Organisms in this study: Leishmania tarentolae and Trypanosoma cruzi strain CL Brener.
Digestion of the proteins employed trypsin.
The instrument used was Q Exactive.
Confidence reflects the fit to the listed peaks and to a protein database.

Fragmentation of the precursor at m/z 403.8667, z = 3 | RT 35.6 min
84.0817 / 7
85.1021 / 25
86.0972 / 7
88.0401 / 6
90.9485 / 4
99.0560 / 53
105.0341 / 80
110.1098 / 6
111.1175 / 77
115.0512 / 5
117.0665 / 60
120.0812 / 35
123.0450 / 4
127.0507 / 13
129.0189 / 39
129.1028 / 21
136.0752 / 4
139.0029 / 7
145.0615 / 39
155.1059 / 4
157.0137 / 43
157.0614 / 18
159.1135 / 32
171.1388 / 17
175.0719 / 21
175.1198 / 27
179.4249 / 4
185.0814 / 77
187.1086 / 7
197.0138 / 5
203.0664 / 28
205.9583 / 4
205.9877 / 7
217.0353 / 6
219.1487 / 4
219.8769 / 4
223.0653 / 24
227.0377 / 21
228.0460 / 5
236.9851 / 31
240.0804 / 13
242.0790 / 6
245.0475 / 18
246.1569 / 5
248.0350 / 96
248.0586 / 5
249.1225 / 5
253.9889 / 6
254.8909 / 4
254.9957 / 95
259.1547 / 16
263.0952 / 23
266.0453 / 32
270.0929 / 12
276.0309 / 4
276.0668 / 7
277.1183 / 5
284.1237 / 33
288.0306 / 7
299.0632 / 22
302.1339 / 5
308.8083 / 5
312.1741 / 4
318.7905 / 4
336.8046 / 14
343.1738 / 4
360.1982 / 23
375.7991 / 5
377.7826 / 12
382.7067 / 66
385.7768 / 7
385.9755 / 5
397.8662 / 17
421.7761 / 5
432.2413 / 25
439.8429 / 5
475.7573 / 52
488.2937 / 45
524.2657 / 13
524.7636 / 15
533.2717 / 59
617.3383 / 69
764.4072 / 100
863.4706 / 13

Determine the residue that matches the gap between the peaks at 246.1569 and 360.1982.
Gap of 114.0413 observed, consistent with residue mass 114.0429 for asparagine (N).

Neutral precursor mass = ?
In daltons, 1208.578, from (m/z − 1.00728) × 3.

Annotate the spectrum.
175.1198 = y1; 246.1569 = y2; 360.1982 = y3; 488.2937 = y4; 617.3383 = y5; 764.4072 = y6; 382.7067 = y6^2; 863.4706 = y7; 432.2413 = y7^2; 475.7573 = y8^2; 533.2717 = y9^2; 145.0615 = b2; 343.1738 = y3-17; 524.2657 = y9-18^2; 127.0507 = b2-18; 242.0790 = b3-18; 117.0665 = a2; 397.8662 = parent-18^3; 284.1237 = int DSV-18; 302.1339 = int DSV; 84.0817 = imm K-17; 88.0401 = imm D; 120.0812 = imm F; 524.7636 = y9-18^2 isotope

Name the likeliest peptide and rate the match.
GSDSVFEKNAR, 99%

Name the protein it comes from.
Eukaryotic translation initiation factor 3 subunit a (Tc00.1047053508919.140, Q4DL69, Trypanosoma cruzi), residues 354 to 364 (not unique: other genes encoding it, 1).